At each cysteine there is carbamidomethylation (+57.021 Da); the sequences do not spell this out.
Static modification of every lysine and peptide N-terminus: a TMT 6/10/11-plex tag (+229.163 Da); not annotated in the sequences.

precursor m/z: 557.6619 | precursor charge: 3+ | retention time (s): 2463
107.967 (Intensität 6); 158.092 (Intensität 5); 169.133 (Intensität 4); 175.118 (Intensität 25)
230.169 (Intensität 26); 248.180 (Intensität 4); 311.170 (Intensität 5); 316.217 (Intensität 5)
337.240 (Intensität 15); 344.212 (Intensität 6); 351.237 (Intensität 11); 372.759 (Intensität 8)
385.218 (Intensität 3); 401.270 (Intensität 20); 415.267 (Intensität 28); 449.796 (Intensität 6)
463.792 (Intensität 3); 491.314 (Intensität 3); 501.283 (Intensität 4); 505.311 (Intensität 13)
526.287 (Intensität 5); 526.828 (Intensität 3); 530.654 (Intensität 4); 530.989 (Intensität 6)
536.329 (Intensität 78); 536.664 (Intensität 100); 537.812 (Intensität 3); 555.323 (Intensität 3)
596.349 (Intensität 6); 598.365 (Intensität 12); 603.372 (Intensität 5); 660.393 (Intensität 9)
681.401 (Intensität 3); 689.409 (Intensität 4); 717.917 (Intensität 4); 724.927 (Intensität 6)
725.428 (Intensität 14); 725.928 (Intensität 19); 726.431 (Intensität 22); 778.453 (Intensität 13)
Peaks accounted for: y1-NH3 158.092; y1 175.118; whole tag 230.169; a1 316.217; b1 344.212; b2^2 351.237; y3-NH3 385.218; b3^2 415.267; b4^2 463.792; parent-CH4SO^3 536.329; parent-CH4SO^3 iso1 536.664; y5 598.365; y6-CH4SO 681.401; y7-CH4SO 778.453
Interpretation: NKQPM[+15.9949]PVNIR
Estimated confidence: confident, 99%
Modifications: oxidation on M5
Molecular formula: C67[13C]8H129N19[15N]2O19S
Theoretical neutral mass: 1669.9703 Da
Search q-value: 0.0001
Protein match: Chromatin target of PRMT1 protein (Chtop, Q9CY57)
Residues: 29-38
Taxon: Mus musculus
Neutral mass: 1669.964 Da

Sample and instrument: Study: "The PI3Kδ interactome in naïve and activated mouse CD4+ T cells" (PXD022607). The sample was sourced from Mus musculus. Recorded for this sample: material: CD4+ T cell blasts; extract: streptavidin affinity purification; mixed: p110δ-AviTag vs control pull-down, unstimulated vs TCR-stimulated. Protein digestion was performed with trypsin. The mass spectrometer used was Q Exactive Plus, with HCD as the fragmentation method.